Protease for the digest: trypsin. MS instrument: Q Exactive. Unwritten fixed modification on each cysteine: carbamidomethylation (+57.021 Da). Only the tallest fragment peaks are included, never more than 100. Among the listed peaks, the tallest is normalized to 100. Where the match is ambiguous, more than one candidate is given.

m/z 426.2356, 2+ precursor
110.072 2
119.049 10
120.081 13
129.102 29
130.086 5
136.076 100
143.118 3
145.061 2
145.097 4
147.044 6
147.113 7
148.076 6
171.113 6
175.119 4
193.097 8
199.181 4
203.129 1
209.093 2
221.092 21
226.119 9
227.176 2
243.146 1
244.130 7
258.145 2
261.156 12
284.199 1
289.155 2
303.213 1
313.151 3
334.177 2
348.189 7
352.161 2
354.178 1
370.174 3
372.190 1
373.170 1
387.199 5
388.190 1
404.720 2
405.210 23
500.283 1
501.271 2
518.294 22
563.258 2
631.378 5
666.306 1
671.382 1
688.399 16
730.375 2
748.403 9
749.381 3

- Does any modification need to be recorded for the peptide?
  No, none to report.

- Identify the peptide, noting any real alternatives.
  YGLLGSNK, probability 99%

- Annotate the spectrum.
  [(147.113, "y1 +K"), (261.156, "y2 +N"), (348.189, "y3 +S"), (405.210, "y4 +G"), (518.294, "y5 +L"), (631.378, "y6 +L"), (688.399, "y7 +G"), (221.092, "b2 +YG"), (334.177, "b3 +L"), (129.102, "y1-H2O"), (130.086, "y1-NH3"), (243.146, "y2-H2O"), (244.130, "y2-NH3"), (387.199, "y4-H2O"), (500.283, "y5-H2O"), (501.271, "y5-NH3"), (193.097, "a2"), (143.118, "internal GL-CO"), (145.061, "internal GS"), (171.113, "internal GL"), (199.181, "internal LL-CO"), (227.176, "internal LL"), (258.145, "internal LGS"), (284.199, "internal GLL"), (372.190, "internal LGSN"), (136.076, "Imm-Y")]

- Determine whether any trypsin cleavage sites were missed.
  No missed cleavages.

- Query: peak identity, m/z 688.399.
  Ion y7 is the peak at m/z 688.399: the last 7 residues (GLLGSNK), charge 1+.

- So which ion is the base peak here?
  m/z 136.076: Imm-Y, the immonium ion of tyrosine.

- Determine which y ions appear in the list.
  y1, y2, y3, y4, y5, y6 and y7.